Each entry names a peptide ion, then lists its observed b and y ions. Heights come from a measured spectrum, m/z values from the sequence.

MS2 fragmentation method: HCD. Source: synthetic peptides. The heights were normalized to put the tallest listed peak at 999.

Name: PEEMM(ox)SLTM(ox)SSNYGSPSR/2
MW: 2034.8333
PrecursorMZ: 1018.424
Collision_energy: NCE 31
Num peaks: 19
175.119 100 y1
227.103 569 b2
356.145 999 b3
359.204 739 y3
446.236 200 y4
487.186 270 b4
503.257 609 y5
634.221 290 b5
666.321 230 y6
721.253 190 b6
780.363 250 y7
834.337 70 b7
867.396 380 y8
954.428 859 y9
1101.463 400 y10
1202.511 799 y11
1315.595 260 y12
1402.627 470 y13
1549.662 90 y14

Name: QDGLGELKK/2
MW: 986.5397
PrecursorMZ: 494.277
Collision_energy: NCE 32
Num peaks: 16
147.113 480 y1
244.093 130 b2
275.208 320 y2
287.682 30 y5++
301.114 70 b3
344.224 60 y6++
372.734 150 y7++
388.292 280 y3
421.224 30 b8++
430.248 60 y8++
517.334 70 y4
574.356 999 y5
687.440 130 y6
744.461 460 y7
841.441 90 b8
859.488 260 y8

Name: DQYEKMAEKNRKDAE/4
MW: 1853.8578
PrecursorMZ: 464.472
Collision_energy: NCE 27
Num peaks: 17
148.060 60 y1
244.093 150 b2
397.864 20 y10+++
407.156 10 b3
430.733 30 y7++
440.563 60 y11+++
465.222 160 b11+++
483.577 60 y12+++
495.254 60 y8++
530.773 150 y9++
536.199 20 b4
537.931 999 y13+++
569.942 50 b14+++
580.618 40 y14+++
596.293 120 y10++
660.340 70 y11++
724.862 20 y12++

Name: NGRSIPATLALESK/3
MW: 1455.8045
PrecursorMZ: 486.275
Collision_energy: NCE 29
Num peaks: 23
147.113 120 y1
208.106 10 b4++
234.145 440 y2
264.648 40 b5++
313.174 260 b6++
328.173 10 b3
330.700 40 y6++
348.693 70 b7++
363.187 140 y3
399.217 130 b8++
415.205 180 b4
455.759 20 b9++
465.269 140 y9++
476.271 390 y4
528.289 999 b5
547.309 899 y5
660.393 400 y6
696.379 460 b7
761.440 390 y7
797.426 400 b8
832.477 150 y8
910.510 20 b9
929.530 50 y9

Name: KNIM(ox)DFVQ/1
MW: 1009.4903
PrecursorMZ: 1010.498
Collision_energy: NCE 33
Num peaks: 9
147.076 303 y1
243.145 394 b2
246.145 242 y2
356.229 984 b3
393.213 91 y3
503.265 439 b4
618.292 999 b5
765.360 802 b6
864.428 999 b7

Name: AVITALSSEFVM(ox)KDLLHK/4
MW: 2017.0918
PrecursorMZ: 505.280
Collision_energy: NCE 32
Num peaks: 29
147.113 170 y1
171.113 490 b2
255.674 20 y4++
284.172 280 y2
284.197 50 b3
382.883 20 y9+++
385.245 100 b4
397.256 80 y3
450.752 100 y7++
454.908 30 y11+++
456.282 190 b5
483.918 30 y12+++
500.286 110 y8++
510.340 130 y4
521.613 20 y13+++
569.366 40 b6
573.821 340 y9++
625.367 110 y5
638.342 190 y10++
681.858 450 y11++
725.374 999 y12++
781.916 430 y13++
817.435 549 y14++
867.958 400 y15++
900.497 120 y7
999.566 70 y8
1146.634 40 y9
1275.677 20 y10
1362.709 20 y11

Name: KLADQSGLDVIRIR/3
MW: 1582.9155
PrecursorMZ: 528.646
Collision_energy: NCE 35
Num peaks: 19
175.119 90 y1
242.186 50 b2
288.203 20 y2
313.223 20 b3
328.732 220 y5++
386.245 20 y6++
428.250 30 b4
471.298 30 y8++
514.814 100 y9++
578.844 400 y10++
636.357 220 y11++
656.457 70 y5
671.875 999 y12++
700.362 20 b7
728.418 679 y13++
771.484 10 y6
928.473 20 b9
941.589 10 y8
1028.621 10 y9

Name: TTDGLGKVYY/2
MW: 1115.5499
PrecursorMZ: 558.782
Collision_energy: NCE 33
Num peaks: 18
182.081 929 y1
203.103 999 b2
318.130 120 b3
345.145 599 y2
371.710 20 y6++
375.151 220 b4
444.213 90 y3
488.235 120 b5
545.257 60 b6
572.308 200 y4
629.329 679 y5
673.352 160 b7
742.413 120 y6
772.420 569 b8
799.435 350 y7
914.462 500 y8
935.483 180 b9
1015.509 60 y9

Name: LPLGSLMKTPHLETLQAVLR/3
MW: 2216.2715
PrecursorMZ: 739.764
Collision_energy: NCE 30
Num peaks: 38
175.119 138 y1
211.144 706 b2
288.203 52 y2
324.228 103 b3
381.250 121 b4
387.271 17 y3
458.309 103 y4
468.282 121 b5
581.366 34 b6
586.367 207 y5
588.334 224 b11++
590.346 207 y10++
638.872 362 y11++
644.876 69 b12++
689.396 121 y12++
699.451 172 y6
709.397 69 b13++
712.406 52 b7
753.444 207 y13++
759.921 52 b14++
800.499 362 y7
816.463 17 b15++
818.964 362 y14++
840.501 52 b8
875.506 155 y15++
880.492 17 b16++
916.011 69 b17++
919.022 207 y16++
929.541 568 y8
941.549 34 b9
947.533 999 y17++
965.545 69 b18++
1004.075 672 y18++
1042.625 379 y9
1052.601 172 y19++
1179.684 103 y10
1276.737 586 y11
1377.785 172 y12

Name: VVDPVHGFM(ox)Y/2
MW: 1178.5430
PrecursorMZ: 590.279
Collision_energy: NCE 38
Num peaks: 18
182.081 270 y1
199.144 999 b2
314.171 370 b3
329.117 270 y2
411.224 60 b4
433.697 40 y7++
476.185 80 y3
510.292 280 b5
533.206 50 y4
647.351 20 b6
670.265 839 y5
704.373 50 b7
769.334 70 y6
851.441 60 b8
866.387 460 y7
981.413 220 y8
998.476 20 b9
1080.482 50 y9

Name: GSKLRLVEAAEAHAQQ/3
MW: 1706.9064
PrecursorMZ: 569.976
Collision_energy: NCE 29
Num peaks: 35
145.061 152 b2
147.076 999 y1
271.674 152 b5++
273.156 17 b3
275.135 220 y2
328.216 186 b6++
346.172 119 y3
377.678 68 y7++
377.750 440 b7++
386.240 68 b4
413.196 68 y8++
442.272 542 b8++
477.790 542 b9++
483.231 186 y4
513.309 254 b10++
542.341 68 b5
554.268 305 y5
577.830 305 b11++
613.349 271 b12++
655.425 119 b6
661.844 169 y12++
681.878 542 b13++
683.311 440 y6
717.397 745 b14++
718.386 677 y13++
754.348 508 y7
754.493 254 b7
781.426 779 b15++
782.434 423 y14++
825.385 423 y8
883.536 237 b8
954.573 85 b9
1025.610 102 b10
1154.653 51 b11
1225.690 254 b12

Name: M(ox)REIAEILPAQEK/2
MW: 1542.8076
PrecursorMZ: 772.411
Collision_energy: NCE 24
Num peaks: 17
147.113 100 y1
276.155 170 y2
404.214 50 y3
486.763 60 b8++
572.304 869 y5
685.388 170 y6
699.358 50 b12++
746.350 90 b6
798.472 60 y7
859.434 190 b7
927.515 40 y8
972.518 999 b8
998.552 50 y9
1111.636 50 y10
1140.608 90 b10
1268.667 140 b11
1397.709 120 b12

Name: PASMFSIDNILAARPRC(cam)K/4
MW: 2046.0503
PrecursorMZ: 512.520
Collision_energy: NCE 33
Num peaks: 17
147.113 50 y1
169.097 70 b2
256.129 120 b3
387.170 130 b4
394.221 30 y6++
429.740 180 y7++
486.282 629 y8++
534.238 110 b5
542.824 170 y9++
560.297 30 y4
599.846 430 y10++
621.270 160 b6
657.359 999 y11++
713.901 130 y12++
757.417 110 y13++
830.951 30 y14++
963.424 20 b9